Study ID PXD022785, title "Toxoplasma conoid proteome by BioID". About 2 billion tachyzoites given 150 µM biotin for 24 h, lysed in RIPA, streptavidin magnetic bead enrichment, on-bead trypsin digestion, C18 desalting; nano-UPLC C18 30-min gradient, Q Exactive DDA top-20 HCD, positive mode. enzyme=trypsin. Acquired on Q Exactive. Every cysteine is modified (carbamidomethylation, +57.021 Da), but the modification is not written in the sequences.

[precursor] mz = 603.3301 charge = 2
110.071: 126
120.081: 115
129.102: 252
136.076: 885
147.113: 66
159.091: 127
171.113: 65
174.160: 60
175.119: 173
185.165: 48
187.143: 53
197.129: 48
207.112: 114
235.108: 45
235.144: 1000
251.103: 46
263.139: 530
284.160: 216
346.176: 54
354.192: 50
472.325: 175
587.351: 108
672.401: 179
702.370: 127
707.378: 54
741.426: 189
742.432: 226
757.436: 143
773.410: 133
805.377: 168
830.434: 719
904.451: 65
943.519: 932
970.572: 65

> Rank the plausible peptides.
YVLGADDLALR
Assignment confidence: 99%

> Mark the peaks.
immonium Y (136.076) | internal LG (171.113) | y1 (175.119) | a2 (235.144) | b2 (263.139) | y4 (472.325) | y5 (587.351) | y6 (702.370) | y7 (773.410) | y8 (830.434) | y9 (943.519)

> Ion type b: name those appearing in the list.
b2.